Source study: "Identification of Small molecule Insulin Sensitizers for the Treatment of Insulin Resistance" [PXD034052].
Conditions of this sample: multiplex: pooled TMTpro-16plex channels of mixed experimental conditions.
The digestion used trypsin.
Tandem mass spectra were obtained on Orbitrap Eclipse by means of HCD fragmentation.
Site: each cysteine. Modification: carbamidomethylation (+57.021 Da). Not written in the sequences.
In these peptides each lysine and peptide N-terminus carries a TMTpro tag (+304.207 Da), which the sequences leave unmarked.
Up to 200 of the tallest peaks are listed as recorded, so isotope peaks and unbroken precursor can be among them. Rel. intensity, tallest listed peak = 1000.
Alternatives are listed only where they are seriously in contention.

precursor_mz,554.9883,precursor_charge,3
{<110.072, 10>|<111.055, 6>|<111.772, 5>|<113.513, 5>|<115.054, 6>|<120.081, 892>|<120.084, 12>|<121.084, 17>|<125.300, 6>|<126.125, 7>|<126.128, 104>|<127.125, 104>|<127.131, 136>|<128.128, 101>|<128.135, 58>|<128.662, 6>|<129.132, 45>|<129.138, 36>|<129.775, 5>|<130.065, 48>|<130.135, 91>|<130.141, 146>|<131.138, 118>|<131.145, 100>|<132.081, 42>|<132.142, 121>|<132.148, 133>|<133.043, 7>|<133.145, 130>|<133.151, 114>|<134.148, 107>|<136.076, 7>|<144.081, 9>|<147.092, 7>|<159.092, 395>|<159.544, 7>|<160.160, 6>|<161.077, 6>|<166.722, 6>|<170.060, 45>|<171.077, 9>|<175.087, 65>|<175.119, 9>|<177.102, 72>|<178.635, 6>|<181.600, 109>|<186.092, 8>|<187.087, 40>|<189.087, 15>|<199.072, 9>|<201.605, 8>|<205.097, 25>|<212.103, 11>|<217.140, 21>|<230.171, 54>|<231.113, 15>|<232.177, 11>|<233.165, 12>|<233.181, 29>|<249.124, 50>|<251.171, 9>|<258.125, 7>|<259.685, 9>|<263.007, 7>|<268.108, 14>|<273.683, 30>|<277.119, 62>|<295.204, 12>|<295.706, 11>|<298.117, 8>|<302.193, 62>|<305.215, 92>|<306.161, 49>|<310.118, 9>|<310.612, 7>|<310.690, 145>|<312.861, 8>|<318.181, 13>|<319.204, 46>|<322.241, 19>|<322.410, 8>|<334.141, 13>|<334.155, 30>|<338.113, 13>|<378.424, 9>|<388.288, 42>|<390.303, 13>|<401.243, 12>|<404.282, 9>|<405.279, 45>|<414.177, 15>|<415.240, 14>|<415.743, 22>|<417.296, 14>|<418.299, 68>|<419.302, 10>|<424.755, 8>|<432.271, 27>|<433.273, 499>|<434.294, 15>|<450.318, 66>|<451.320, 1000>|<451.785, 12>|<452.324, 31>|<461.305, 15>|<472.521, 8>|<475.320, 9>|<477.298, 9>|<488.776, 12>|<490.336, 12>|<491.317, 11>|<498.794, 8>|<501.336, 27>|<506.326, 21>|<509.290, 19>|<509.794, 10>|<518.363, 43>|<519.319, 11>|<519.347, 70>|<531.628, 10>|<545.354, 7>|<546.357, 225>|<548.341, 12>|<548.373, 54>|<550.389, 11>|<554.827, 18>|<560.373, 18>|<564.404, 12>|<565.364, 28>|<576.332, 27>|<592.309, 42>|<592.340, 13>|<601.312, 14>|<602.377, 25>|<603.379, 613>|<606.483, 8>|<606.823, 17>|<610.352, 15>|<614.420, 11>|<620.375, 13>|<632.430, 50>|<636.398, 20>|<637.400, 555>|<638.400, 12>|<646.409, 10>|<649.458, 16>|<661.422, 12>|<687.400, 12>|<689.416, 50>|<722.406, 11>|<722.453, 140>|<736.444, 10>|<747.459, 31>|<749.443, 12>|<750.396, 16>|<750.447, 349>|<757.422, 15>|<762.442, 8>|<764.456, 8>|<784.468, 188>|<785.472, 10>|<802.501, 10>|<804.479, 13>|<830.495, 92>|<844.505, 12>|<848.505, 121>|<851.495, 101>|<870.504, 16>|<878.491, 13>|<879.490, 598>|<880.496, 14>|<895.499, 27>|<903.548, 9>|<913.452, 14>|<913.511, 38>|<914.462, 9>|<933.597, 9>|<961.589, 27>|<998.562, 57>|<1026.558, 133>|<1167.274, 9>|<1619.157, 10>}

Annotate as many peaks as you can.
m/z 451.320: y1
m/z 637.400: y2
m/z 319.204: y2++
m/z 784.468: y3
m/z 913.511: y4
m/z 433.273: b1
m/z 546.357: b2
m/z 603.379: b3
m/z 750.447: b4
m/z 879.490: b5
m/z 1026.558: b6
m/z 434.294: y1-NH3
m/z 620.375: y2-NH3
m/z 310.690: y2-NH3++
m/z 895.499: y4-H2O
m/z 405.279: a1
m/z 518.363: a2
m/z 722.453: a4
m/z 851.495: a5
m/z 998.562: a6
m/z 177.102: GF-CO internal
m/z 205.097: GF internal
m/z 249.124: FE-CO internal
m/z 277.119: FE internal
m/z 306.161: FW-CO internal
m/z 318.181: IGF internal
m/z 334.141: GFE internal
m/z 334.155: FW internal
m/z 120.081: imm. F
m/z 159.092: imm. W
m/z 305.215: tag ion
m/z 126.125: reporter ion
m/z 126.128: reporter ion
m/z 127.125: reporter ion
m/z 127.131: reporter ion
m/z 128.128: reporter ion
m/z 128.135: reporter ion
m/z 129.132: reporter ion
m/z 129.138: reporter ion
m/z 130.135: reporter ion
m/z 130.141: reporter ion
m/z 131.138: reporter ion
m/z 131.145: reporter ion
m/z 132.142: reporter ion
m/z 132.148: reporter ion
m/z 133.145: reporter ion
m/z 133.151: reporter ion
m/z 134.148: reporter ion
m/z 121.084: imm. F iso1
m/z 452.324: y1 iso1
m/z 638.400: y2 iso1
m/z 785.472: y3 iso1
m/z 880.496: b5 iso1

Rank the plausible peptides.
QIGFEFWK [99%]

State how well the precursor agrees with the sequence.
Referenced to the computed m/z of 554.9882, the error is +0.2 ppm.